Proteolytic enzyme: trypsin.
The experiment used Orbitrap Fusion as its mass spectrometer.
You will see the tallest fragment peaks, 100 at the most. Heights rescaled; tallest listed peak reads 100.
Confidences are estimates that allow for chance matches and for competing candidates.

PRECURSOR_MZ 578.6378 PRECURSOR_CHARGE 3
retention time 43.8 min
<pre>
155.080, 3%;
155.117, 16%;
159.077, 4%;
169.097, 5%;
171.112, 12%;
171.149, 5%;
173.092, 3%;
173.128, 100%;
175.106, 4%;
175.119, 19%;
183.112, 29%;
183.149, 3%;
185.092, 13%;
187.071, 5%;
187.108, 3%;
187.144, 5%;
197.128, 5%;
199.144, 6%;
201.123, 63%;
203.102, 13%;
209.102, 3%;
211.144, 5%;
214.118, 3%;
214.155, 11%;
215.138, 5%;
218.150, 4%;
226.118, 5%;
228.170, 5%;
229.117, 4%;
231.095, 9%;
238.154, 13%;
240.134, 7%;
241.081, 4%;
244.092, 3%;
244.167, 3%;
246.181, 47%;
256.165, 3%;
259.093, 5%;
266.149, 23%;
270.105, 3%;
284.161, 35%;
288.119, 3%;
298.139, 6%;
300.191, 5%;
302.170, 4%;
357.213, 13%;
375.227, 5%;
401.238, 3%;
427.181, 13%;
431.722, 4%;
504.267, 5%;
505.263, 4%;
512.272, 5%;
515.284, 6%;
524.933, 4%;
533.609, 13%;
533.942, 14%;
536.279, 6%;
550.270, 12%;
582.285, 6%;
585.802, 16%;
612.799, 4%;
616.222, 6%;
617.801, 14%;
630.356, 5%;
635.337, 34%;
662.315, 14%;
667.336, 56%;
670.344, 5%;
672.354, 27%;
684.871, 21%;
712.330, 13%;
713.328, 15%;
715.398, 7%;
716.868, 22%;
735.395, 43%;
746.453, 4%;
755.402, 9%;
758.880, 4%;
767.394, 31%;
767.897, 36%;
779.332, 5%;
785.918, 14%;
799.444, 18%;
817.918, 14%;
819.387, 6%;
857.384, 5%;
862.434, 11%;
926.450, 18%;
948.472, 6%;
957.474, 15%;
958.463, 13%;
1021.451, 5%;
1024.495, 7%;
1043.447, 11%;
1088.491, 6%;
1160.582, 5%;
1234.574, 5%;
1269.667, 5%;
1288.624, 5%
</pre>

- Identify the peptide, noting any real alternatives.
  VTTVVAK(me)SDM(ox)PAEEVK
Estimated probability: 0.85
Competing matches: VTTVVAKSD(me)M(ox)PAEEVK [0.05]
Too few site-determining ions to place the modification firmly.

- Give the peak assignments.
  a2 (173.128); b2 (201.123); y12^2 (667.336); y2 (246.181); y14-64^2 (735.395); y14^2 isotope (767.897); b3-18 (284.161); y12-64^2 (635.337); y14^2 (767.394); b2-18 (183.112); y6 (672.354); y13^2 (716.868); y13-64^2 (684.871); y11-64^2 (585.802); y11^2 (617.801); y15-64^2 (785.918); y15^2 (817.918); internal PAEE (427.181); internal TT-18 (185.092); y3-18 (357.213); internal TT (203.102); internal VA (171.112); internal AK(me) (214.155); internal EE-28 (231.095); internal PAE (298.139); y10^2 (582.285); internal VV (199.144); y7 (819.387); internal VV-28 (171.149); y9 (1021.451); internal PA (169.097); y4 (504.267); internal TVV (300.191); y3 (375.227); y2-18 (228.170); internal EE (259.093); y12-64 (1269.667); y14-17^2 (758.880); b3 (302.170); internal TT-28 (175.106); internal EE-18 (241.081); internal EV (229.117); b4 (401.238)

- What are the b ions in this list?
  b2, b3 and b4.

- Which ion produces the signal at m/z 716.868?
  The peak at m/z 716.868 comes from y13^2, that is, the last 13 residues (VVAKSDMPAEEVK), charge 2+.

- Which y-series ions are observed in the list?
  y2, y3, y4, y6, y7, y9, y10, y11, y12, y13, y14 and y15.

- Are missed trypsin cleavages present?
  Zero missed sites.